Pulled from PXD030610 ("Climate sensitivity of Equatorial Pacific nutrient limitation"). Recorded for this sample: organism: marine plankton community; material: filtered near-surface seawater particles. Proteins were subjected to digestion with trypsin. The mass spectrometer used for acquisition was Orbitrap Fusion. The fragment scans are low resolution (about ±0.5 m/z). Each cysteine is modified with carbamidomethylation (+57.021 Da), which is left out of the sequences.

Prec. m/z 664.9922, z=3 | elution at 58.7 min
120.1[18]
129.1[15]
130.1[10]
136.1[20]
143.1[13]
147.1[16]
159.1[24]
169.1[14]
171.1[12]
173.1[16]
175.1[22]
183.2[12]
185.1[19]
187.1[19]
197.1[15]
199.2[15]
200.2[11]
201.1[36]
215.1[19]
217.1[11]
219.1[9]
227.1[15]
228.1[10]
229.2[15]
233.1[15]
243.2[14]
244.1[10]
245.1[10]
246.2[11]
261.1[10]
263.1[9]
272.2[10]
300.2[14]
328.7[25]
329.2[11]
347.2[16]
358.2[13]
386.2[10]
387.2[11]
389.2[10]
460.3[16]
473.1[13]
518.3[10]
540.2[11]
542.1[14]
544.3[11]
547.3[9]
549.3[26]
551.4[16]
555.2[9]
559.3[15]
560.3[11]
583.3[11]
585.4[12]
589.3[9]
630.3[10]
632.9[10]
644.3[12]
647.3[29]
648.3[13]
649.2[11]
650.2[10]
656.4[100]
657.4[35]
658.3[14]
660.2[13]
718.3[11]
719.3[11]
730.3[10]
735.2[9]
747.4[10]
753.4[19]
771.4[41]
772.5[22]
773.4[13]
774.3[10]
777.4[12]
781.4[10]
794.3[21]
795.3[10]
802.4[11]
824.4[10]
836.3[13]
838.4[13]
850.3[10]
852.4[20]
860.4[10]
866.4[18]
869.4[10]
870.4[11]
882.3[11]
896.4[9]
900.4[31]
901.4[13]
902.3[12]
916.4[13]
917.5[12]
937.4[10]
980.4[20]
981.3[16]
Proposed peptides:
- M[Oxidation]IQEEFADLEDPVLTAR - 99%
Modifications: oxidation on M1
Elemental formula: C86H137N21O31S
Mass error: +1.9 ppm
Order taken from the database: M1-I2, A7-D8
Peak labels: 120.1 is imm F, 175.1 is y1, 233.1 is a2, 246.2 is y2, 261.1 is b2, 347.2 is y3, 389.2 is b3, 460.3 is y4, 518.3 is b4, 547.3 is b9^2, 559.3 is y5, 647.3 is b5, 648.3 is b5 M+1, 656.4 is y6, 657.4 is y6 M+1, 753.4 is y7-18, 771.4 is y7, 772.5 is y7 M+1, 794.3 is b6, 795.3 is b6 M+1, 900.4 is y8, 901.4 is y8 M+1, 980.4 is b8, 981.3 is b8 M+1